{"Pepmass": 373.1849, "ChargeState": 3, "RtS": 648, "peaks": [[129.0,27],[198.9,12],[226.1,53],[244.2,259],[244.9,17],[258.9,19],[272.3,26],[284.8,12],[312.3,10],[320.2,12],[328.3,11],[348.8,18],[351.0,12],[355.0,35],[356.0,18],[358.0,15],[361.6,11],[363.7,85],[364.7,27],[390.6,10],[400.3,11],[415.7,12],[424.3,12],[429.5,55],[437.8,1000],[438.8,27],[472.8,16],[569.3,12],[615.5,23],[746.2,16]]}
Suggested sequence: KDEEKEDPK
Posterior probability: 0.90
Modifications: none
Mass error: +2.7 ppm
Intensity explained: 69%
Backbone bonds with an ion: 0 of 8
From protein: Nucleosome assembly protein 1-like 1 (NAP1L1, P55209)
Taxon: Homo sapiens
Order taken from the database: K1-K9
Fragment annotation: [(129.0, "y1-H2O"), (244.2, "y2 or b2"), (437.8, "y7++ or b7++")]

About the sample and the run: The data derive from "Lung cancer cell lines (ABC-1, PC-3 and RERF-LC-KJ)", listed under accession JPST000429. Origin (species): Homo sapiens. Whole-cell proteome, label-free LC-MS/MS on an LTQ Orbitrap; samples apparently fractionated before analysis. Recorded for this sample: strain: RERF-LC-KJ; material: cells; health: lung adenocarcinoma. Digested with trypsin. Note that the data were acquired on LTQ Orbitrap with CID fragmentation. The fragment scans are low resolution (about ±0.5 m/z).